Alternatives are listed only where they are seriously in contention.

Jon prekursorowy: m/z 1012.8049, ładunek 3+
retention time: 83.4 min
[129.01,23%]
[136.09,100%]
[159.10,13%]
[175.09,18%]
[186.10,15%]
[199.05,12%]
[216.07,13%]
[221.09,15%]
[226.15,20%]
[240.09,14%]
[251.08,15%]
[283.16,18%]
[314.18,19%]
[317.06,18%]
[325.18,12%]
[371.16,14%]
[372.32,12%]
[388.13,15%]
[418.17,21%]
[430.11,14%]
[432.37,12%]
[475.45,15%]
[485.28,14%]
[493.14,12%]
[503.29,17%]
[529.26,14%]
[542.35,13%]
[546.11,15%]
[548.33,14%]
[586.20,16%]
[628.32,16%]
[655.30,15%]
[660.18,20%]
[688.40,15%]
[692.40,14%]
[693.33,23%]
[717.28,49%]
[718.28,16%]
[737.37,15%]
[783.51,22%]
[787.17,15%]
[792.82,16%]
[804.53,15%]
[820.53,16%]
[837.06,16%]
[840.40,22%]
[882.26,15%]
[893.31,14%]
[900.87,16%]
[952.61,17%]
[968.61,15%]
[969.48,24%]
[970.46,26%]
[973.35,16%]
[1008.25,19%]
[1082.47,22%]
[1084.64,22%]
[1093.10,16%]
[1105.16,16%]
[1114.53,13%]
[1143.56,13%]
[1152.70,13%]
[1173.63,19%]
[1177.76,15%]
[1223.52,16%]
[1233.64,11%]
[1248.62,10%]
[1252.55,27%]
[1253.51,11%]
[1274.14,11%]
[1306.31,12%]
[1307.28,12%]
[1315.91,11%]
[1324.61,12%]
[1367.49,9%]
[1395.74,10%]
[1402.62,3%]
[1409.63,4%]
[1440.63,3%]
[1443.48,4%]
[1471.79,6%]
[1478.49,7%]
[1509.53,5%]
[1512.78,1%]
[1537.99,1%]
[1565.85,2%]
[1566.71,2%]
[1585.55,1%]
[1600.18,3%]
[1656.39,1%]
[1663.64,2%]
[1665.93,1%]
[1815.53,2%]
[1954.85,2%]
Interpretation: YRSPPEGYASDTFPSEGLLEFNFEQR [near certain]
Modifications: none
Theoretical neutral mass: 3035.3937 Da
Bond coverage: 11 of 25
Order not shown by the fragments: Y1-S3, P4-D11, P14-E16, G17-L18, N22-E24
Labelled peaks: imm Y (136.09); y1 (175.09); y7(2+) (485.28); y5 (693.33); y13(2+) (783.51); y6 (840.40); b16(2+) (893.31); y7 (969.48); y8 (1082.47); b11 (1223.52); y10 (1252.55); y10 iso1 (1253.51); y23(2+) (1315.91); b12 (1324.61); b24(2+) (1367.49); b13 (1471.79); y13 (1565.85); y13 iso1 (1566.71); b18 (1954.85)

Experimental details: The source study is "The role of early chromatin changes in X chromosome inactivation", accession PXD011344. The origin of the sample is Mus musculus. Experimental condition: strain: TX1072 female embryonic stem cell line or derived clone; material: embryonic stem cell nuclear extract; extract: anti-FLAG immunoprecipitation, on-bead digest. Cleavage enzyme: trypsin. Spectra were recorded on Orbitrap Fusion using HCD fragmentation. Low-resolution MS/MS; allow 0.5 m/z on fragment masses.